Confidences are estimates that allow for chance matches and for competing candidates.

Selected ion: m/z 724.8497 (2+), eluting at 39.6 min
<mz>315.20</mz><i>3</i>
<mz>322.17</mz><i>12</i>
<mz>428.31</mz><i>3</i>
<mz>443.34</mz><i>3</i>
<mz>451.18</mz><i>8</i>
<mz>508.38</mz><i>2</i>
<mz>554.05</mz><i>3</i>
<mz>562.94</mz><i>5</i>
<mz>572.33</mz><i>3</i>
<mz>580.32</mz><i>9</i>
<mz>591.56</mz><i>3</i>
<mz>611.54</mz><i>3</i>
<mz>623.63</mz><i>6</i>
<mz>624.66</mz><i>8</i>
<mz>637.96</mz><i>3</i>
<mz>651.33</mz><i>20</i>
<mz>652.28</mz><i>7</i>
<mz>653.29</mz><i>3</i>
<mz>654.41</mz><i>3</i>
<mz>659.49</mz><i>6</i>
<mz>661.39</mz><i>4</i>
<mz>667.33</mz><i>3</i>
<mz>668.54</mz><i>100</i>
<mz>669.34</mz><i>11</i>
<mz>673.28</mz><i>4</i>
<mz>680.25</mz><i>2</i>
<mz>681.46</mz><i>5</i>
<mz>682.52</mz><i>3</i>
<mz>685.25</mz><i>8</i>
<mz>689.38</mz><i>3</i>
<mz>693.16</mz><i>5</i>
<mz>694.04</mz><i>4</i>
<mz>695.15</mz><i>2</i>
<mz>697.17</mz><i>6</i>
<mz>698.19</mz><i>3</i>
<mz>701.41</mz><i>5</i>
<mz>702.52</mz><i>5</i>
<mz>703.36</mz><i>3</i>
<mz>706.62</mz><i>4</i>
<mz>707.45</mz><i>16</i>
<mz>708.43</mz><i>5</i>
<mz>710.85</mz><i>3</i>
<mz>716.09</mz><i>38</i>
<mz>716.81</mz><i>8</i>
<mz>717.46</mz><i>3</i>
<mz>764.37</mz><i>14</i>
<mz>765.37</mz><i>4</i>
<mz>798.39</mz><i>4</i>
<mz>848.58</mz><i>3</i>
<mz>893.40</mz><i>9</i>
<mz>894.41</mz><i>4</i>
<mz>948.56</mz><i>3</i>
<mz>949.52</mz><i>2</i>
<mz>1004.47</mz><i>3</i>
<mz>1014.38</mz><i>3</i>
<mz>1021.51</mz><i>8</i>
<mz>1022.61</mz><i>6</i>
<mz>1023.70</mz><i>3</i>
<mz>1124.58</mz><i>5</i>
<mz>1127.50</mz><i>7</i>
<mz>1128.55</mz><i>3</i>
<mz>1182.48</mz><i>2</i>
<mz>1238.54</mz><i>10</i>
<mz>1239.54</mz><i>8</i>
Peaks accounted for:
* 668.54 = y11 2+
* 716.09 = prec-H2O 2+
* 651.33 = y5
* 764.37 = y6
* 322.17 = y2
* 1238.54 = y10
* 893.40 = y7
* 580.32 = y4
* 1239.54 = y10 M+1
* 1021.51 = y8
* 451.18 = y3
* 685.25 = b6
* 652.28 = y5 M+1
* 1127.50 = b10
* 1022.61 = y8 M+1
* 798.39 = b7
* 765.37 = y6 M+1
* 894.41 = y7 M+1
* 667.33 = b6-H2O
* 1128.55 = b10 M+1
* 428.31 = b4
* 1004.47 = y8-NH3
ID: LPGC[Carbamidomethyl]QEIAEEFR
Probability: 99%
Other possibilities: none
Modifications: carbamidomethylation on C4; Formula: C62H97N17O21S; Mass error: +5.7 ppm; Matched intensity: 62%; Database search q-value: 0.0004; Neutral mass: 1447.685 Da; Peptide ends: one end was not made by the enzyme

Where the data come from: Sample conditions: run type: standard; material: synthetic tryptic peptide pool. Measured on Orbitrap Fusion ETD (CID). The fragment scans are low resolution (about ±0.5 m/z). Origin: chemical peptide synthesis.